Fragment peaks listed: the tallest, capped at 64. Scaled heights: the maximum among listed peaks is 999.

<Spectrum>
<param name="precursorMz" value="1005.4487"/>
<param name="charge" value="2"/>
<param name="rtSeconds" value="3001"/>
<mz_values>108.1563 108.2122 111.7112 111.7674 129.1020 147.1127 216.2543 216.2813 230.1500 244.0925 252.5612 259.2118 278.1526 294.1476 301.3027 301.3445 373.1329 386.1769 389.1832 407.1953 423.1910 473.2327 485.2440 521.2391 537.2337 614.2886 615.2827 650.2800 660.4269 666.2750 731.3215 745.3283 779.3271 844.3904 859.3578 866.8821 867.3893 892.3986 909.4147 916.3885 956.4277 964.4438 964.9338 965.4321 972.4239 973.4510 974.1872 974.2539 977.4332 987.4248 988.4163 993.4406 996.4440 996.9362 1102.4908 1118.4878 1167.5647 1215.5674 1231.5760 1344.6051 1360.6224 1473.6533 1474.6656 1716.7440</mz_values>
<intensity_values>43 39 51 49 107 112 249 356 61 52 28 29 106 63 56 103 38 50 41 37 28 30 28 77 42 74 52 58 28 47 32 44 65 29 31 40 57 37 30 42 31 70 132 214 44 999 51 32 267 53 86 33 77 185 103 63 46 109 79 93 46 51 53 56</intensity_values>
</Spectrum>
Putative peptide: NRDVEMGNSVIEENEM[Oxidation]K
Est. probability: 75%
Runners-up: NRDVEM[Oxidation]GNSVIEENEMK, probability 25%
Positional isomers that this scan does not fully resolve.
Protein match: Excitatory amino acid transporter 1 (Slc1a3, P56564); Residues: 504-520; Precursor neutral mass: 2008.883 Da
Marked peaks (top candidate): y1 (147.1127) | y2 (294.1476) | y3 (423.1910) | y4 (537.2337) | y5 (666.2750) | b3 (386.1769) | b4 (485.2440) | b5 (614.2886) | b6 (745.3283) | b8 (916.3885) | b10 (1102.4908) | b11 (1215.5674) | b12 (1344.6051) | b13 (1473.6533) | b15 (1716.7440) | y1-18 (129.1020) | y2-64 (230.1500) | y4-64 (473.2327) | y6-64 (731.3215) | prec-64^2 (973.4510) | prec-18^2 (996.4440) | prec-17^2 (996.9362) | internal EEN (373.1329) | b13 iso1 (1474.6656)

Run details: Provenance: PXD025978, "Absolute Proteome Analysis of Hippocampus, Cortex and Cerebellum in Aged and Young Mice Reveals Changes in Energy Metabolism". The biological source of the sample is Mus musculus. Sample details: strain: C57BL/10J; extract: SDS lysate, MED FASP LysC and trypsin digest. Enzymatic digestion was performed using trypsin. MS instrument: Q Exactive HF | fragmentation: HCD.